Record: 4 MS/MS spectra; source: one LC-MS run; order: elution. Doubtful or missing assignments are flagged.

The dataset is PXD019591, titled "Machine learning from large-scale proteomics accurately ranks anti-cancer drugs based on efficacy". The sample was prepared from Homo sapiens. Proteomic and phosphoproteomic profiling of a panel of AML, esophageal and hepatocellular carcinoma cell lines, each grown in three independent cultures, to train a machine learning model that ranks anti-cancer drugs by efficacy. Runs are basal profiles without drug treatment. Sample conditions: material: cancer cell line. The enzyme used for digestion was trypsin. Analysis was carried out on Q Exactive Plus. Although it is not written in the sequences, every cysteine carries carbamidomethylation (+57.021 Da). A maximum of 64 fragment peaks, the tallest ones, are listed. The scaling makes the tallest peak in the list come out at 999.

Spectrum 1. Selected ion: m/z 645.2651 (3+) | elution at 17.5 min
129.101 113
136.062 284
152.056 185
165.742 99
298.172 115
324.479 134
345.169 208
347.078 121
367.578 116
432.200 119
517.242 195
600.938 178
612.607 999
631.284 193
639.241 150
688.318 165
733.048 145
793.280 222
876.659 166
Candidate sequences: {"MGRPTHS(ph)GGGGGGGGGGGGGGGGR": "about even", "MGRPT(ph)HSGGGGGGGGGGGGGGGGR": "less likely"}
Same sequence; the site is what is uncertain.
What each peak is, assuming the first:
129.101 113 unassigned
136.062 284 unassigned
152.056 185 unassigned
165.742 99 unassigned
298.172 115 unassigned
324.479 134 unassigned
345.169 208 b3
347.078 121 unassigned
367.578 116 unassigned
432.200 119 b9-H3PO4++
517.242 195 y7
600.938 178 unassigned
612.607 999 precursor-H3PO4+++
631.284 193 y9
639.241 150 unassigned
688.318 165 y10
733.048 145 unassigned
793.280 222 unassigned
876.659 166 unassigned

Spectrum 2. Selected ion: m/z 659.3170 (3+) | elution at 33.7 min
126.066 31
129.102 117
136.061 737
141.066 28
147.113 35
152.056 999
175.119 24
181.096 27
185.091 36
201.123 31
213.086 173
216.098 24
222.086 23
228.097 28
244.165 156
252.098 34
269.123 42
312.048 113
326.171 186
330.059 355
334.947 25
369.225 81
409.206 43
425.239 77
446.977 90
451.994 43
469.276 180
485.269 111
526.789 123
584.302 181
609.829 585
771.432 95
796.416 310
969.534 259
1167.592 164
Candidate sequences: {"ASQPDLVDT(ph)PTSSKPQPK": "highly likely"}
Intensity explained: 37% | Protein match: Proliferation marker protein Ki-67 (MKI67, P46013)
What each peak is:
126.066 31 unassigned
129.102 117 y1-H2O
136.061 737 unassigned
141.066 28 b2-H2O
147.113 35 y1
152.056 999 unassigned
175.119 24 unassigned
181.096 27 unassigned
185.091 36 unassigned
201.123 31 unassigned
213.086 173 unassigned
216.098 24 unassigned
222.086 23 unassigned
228.097 28 unassigned
244.165 156 y2
252.098 34 unassigned
269.123 42 b3-H2O
312.048 113 unassigned
326.171 186 int. PDL
330.059 355 unassigned
334.947 25 unassigned
369.225 81 unassigned
409.206 43 unassigned
425.239 77 int. PDLV
446.977 90 unassigned
451.994 43 unassigned
469.276 180 y4
485.269 111 y9++
526.789 123 y10-H3PO4++
584.302 181 y11-H3PO4++
609.829 585 unassigned
771.432 95 y7
796.416 310 y15-H3PO4++
969.534 259 y9
1167.592 164 y11-H3PO4

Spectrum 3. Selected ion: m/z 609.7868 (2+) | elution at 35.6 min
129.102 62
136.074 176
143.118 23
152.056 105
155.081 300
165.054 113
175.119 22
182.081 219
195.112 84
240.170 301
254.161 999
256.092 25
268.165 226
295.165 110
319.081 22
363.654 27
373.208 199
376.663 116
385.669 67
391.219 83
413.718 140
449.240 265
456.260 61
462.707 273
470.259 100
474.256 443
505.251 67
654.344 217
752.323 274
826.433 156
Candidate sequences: {"RPHT(ph)PTPGIY": "almost certain"}
Intensity explained: 79% | Protein match: Transformer-2 protein homolog beta (TRA2B, P62995)
What each peak is:
129.102 62 unassigned
136.074 176 imm. Y
143.118 23 unassigned
152.056 105 unassigned
155.081 300 int. PG
165.054 113 unassigned
175.119 22 unassigned
182.081 219 y1
195.112 84 unassigned
240.170 301 unassigned
254.161 999 b2
256.092 25 unassigned
268.165 226 int. PGI
295.165 110 y2
319.081 22 int. HT(ph)
363.654 27 unassigned
373.208 199 b3-H2O
376.663 116 b6-H2O++
385.669 67 b6++
391.219 83 b3
413.718 140 b8-H3PO4++
449.240 265 y4
456.260 61 unassigned
462.707 273 b8++
470.259 100 b9-H3PO4++
474.256 443 b4-H3PO4
505.251 67 unassigned
654.344 217 unassigned
752.323 274 b6-H2O
826.433 156 b8-H3PO4

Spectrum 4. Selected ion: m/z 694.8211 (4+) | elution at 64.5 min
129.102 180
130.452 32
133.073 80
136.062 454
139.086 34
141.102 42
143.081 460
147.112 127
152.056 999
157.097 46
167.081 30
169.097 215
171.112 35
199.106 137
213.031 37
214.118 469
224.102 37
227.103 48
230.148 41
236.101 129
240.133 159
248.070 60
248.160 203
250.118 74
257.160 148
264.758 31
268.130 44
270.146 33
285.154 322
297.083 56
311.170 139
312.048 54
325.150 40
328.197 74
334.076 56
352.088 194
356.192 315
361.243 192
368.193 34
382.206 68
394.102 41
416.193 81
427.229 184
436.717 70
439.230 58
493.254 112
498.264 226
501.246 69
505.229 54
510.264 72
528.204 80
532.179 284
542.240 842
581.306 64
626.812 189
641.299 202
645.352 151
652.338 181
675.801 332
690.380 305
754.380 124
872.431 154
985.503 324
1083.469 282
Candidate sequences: {"AAAAAAAATMALAAPSS(ph)PTPES(ph)PTM(ox)LTK via the M+1 peak": "less likely", "AAAAAAAATMALAAPSSPT(ph)PES(ph)PTM(ox)LTK via the M+1 peak": "less likely", "AAAAAAAATMALAAPS(ph)SPTPES(ph)PTM(ox)LTK via the M+1 peak": "less likely", "AAAAAAAATMALAAPS(ph)S(ph)PTPESPTM(ox)LTK via the M+1 peak": "less likely"}
Same sequence; the site is what is uncertain.
What each peak is, assuming the first:
129.102 180 y1-H2O
130.452 32 unassigned
133.073 80 unassigned
136.062 454 unassigned
139.086 34 unassigned
141.102 42 unassigned
143.081 460 b2
147.112 127 y1
152.056 999 unassigned
157.097 46 unassigned
167.081 30 unassigned
169.097 215 unassigned
171.112 35 unassigned
199.106 137 unassigned
213.031 37 unassigned
214.118 469 b3
224.102 37 unassigned
227.103 48 unassigned
230.148 41 y2-H2O
236.101 129 unassigned
240.133 159 int. AAP
248.070 60 unassigned
248.160 203 y2
250.118 74 unassigned
257.160 148 a4
264.758 31 unassigned
268.130 44 unassigned
270.146 33 unassigned
285.154 322 b4
297.083 56 unassigned
311.170 139 unassigned
312.048 54 unassigned
325.150 40 unassigned
328.197 74 a5
334.076 56 int. PSS(ph)-H2O
352.088 194 int. PSS(ph)
356.192 315 b5
361.243 192 y3
368.193 34 unassigned
382.206 68 unassigned
394.102 41 int. PES(ph)
416.193 81 unassigned
427.229 184 b6
436.717 70 unassigned
439.230 58 unassigned
493.254 112 unassigned
498.264 226 b7
501.246 69 y9-H3PO4++
505.229 54 unassigned
510.264 72 unassigned
528.204 80 unassigned
532.179 284 unassigned
542.240 842 unassigned
581.306 64 unassigned
626.812 189 unassigned
641.299 202 unassigned
645.352 151 unassigned
652.338 181 b9-H2O
675.801 332 unassigned
690.380 305 unassigned
754.380 124 unassigned
872.431 154 b11
985.503 324 b12
1083.469 282 unassigned